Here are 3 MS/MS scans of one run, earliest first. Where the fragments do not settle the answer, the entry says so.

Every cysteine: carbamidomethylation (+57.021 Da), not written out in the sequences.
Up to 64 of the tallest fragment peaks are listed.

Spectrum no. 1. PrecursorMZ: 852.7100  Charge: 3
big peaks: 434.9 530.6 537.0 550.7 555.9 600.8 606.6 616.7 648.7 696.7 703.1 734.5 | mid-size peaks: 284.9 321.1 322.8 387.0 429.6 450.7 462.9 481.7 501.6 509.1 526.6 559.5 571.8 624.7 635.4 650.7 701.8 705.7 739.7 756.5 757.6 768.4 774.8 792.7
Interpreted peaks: nothing assigned
Putative peptide: no reliable match

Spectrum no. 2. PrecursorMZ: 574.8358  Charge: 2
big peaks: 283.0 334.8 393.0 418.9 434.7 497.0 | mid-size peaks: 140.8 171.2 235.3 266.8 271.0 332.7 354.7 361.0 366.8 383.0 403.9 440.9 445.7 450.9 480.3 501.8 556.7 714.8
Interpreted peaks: nothing assigned
Putative peptide: no confident match

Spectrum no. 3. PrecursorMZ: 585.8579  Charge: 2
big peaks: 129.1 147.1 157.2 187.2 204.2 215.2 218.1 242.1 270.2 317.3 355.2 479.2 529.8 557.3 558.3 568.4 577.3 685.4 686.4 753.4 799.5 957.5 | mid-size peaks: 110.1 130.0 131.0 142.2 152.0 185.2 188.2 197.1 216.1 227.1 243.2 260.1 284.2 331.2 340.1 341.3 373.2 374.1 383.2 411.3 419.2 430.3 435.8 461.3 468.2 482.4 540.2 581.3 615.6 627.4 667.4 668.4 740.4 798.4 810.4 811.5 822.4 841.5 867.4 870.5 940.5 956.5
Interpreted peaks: y(1) +K at 147.1; y(2) +A at 218.1; y(3) +I at 331.2; y(5) +PE at 557.3; y(6) +K at 685.4; y(7) +I at 798.4; y(9) +SA at 956.5; y(10)(2+) +T at 529.8; b(2) +LT at 215.2; b(4) +SA at 373.2; y(1)-H2O at 129.1; y(6)-H2O at 667.4; y(6)-NH3 at 668.4; b(2)-H2O at 197.1; b(3)-H2O at 284.2; b(4)-H2O at 355.2; b(5)-H2O at 468.2; b(8)-H2O at 822.4; a(2) at 187.2
Putative peptide: LTSAIKPEIAK
Reliability: firm
Error: -0.6 ppm

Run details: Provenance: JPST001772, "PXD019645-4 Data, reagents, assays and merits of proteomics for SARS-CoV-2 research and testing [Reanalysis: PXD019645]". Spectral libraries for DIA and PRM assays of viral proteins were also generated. The protease here was trypsin. Spectra were acquired on Orbitrap Fusion Lumos. Fragment masses are of low resolution, good to about 0.5 m/z.